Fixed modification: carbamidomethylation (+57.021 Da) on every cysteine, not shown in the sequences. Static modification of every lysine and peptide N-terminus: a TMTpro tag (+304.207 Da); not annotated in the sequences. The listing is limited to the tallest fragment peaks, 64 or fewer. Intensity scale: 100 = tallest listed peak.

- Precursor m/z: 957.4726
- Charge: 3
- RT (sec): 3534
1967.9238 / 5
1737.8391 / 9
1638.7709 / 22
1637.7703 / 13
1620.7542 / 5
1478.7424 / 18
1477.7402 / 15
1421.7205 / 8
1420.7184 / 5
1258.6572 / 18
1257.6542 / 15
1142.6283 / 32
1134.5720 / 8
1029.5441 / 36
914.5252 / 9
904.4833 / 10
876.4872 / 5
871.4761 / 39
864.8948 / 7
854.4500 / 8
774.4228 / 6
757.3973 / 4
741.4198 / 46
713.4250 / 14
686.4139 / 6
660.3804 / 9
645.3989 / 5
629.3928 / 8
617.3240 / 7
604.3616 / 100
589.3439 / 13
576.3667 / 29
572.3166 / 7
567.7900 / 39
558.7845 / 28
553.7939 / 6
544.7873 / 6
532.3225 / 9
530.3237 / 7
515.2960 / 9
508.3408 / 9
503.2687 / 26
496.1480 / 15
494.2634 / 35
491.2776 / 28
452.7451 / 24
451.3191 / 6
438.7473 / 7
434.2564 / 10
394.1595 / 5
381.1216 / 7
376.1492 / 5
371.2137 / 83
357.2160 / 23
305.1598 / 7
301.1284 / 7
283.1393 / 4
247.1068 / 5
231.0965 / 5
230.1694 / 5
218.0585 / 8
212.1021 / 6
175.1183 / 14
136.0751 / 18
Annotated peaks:
136.0751 immonium Y
175.1183 y1
212.1021 int. PN
218.0585 int. CG
231.0965 int. TE
283.1393 int. PNA
301.1284 int. HY
305.1598 y2-NH3
371.2137 b4++
376.1492 int. YTE-H2O
381.1216 int. CGY
394.1595 int. YTE
434.2564 b1
452.7451 b5++
491.2776 b2
494.2634 b6-H2O++
496.1480 int. CGYD
503.2687 b6++
515.2960 y4-NH3
532.3225 y4
558.7845 b7-H2O++
567.7900 b7++
572.3166 y5-NH3
576.3667 a3
589.3439 y5
604.3616 b3
617.3240 b8++
660.3804 y6
713.4250 a4
741.4198 b4
757.3973 y7-NH3
774.4228 y7
854.4500 y8-NH3
864.8948 b12++
871.4761 y8
876.4872 a5
904.4833 b5
1029.5441 y10
1134.5720 b7
1142.6283 y11
1257.6542 y12
1258.6572 y12 M+1
1420.7184 y13
1421.7205 y13 M+1
1477.7402 y14
1478.7424 y14 M+1
1620.7542 y15-NH3
1637.7703 y15
1638.7709 y15 M+1
Top candidate: EGLHYTEVCGYDIASPNAGPLFR, probability 99%
Mods: only the fixed ones | Backbone bonds with an ion: 19 of 22 | Protein match: Tripeptidyl-peptidase 2 (TPP2, P29144) | Protein's organism: Homo sapiens | Neutral mass: 2869.396 Da | Order taken from the database: A14-S15, P20-F22

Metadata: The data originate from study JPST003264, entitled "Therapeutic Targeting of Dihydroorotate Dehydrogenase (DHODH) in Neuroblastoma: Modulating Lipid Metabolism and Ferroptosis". The biological material was derived from Homo sapiens. Experimental condition: strain: SK-N-BE(2)C; material: cells; medium: DMEM with 10% fetal bovine serum; mixed conditions: Regorafenib vs DMSO vehicle, DHODH shRNA knockdown vs LacZ control; fraction: fraction 7. Digestion: trypsin. The fragmentation method was HCD, and the measurements were made on Orbitrap Fusion Lumos.